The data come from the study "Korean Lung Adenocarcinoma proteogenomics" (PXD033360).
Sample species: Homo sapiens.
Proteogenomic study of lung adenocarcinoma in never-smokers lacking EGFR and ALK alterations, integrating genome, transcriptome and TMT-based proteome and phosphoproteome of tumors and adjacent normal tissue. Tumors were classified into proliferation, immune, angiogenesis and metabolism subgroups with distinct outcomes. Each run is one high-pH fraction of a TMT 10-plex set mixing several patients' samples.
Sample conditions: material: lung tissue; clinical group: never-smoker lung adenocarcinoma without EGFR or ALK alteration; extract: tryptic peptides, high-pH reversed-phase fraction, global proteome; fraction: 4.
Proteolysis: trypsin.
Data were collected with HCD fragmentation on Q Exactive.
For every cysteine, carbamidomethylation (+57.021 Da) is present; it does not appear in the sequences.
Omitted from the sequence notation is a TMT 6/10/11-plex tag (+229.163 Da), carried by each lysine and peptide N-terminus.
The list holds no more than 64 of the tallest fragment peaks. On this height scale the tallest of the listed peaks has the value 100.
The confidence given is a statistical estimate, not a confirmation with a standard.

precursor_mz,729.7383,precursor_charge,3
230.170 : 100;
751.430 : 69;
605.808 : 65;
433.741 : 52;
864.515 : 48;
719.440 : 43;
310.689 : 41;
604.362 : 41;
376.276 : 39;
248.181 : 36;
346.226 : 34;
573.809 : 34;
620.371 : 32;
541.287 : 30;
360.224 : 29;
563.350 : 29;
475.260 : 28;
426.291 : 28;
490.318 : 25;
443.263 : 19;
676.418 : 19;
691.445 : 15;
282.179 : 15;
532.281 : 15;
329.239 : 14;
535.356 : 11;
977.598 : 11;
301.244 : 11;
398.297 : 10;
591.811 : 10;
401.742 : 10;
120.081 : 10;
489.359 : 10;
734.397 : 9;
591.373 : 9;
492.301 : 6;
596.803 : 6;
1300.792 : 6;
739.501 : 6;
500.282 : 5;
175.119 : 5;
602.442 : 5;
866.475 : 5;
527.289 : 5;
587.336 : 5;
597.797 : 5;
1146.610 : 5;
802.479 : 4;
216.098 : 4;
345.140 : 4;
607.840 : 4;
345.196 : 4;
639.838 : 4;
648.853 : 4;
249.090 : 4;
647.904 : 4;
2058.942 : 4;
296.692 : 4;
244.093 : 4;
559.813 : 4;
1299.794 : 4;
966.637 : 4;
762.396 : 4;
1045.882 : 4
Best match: PVHGVM[Oxidation]TNEIIFNNK
Match confidence: 0.99
Mass error: +0.3 ppm
Matched intensity: 74%
Bond coverage: 12 of 14
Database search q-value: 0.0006
Protein match: Mucin-5AC (MUC5AC, P98088)
Residues: 4994-5008
Protein's organism: Homo sapiens
Residues the ladder does not order: P1-V2, T7-N8
Fragment assignments: {"120.081": "imm(F)", "216.098": "TN internal", "230.170": "tag ion", "244.093": "NE internal", "249.090": "M[Oxidation]T internal", "282.179": "b3++", "310.689": "b4++", "345.140": "TNE internal", "360.224": "b5++", "376.276": "y1+", "398.297": "a2+", "426.291": "b2+", "433.741": "b6++", "475.260": "b7-H2O++", "490.318": "y2+", "532.281": "b8-H2O++", "535.356": "a3+", "541.287": "b8++", "563.350": "b3+", "587.336": "y3-NH3+", "596.803": "b9-H2O++", "604.362": "y3+", "605.808": "b9++", "620.371": "b4+", "691.445": "a5+", "719.440": "b5+", "734.397": "y4-NH3+", "751.430": "y4+", "802.479": "b6-CH4SO+", "864.515": "y5+", "866.475": "b6+", "977.598": "y6+", "1146.610": "b9-CH4SO+"}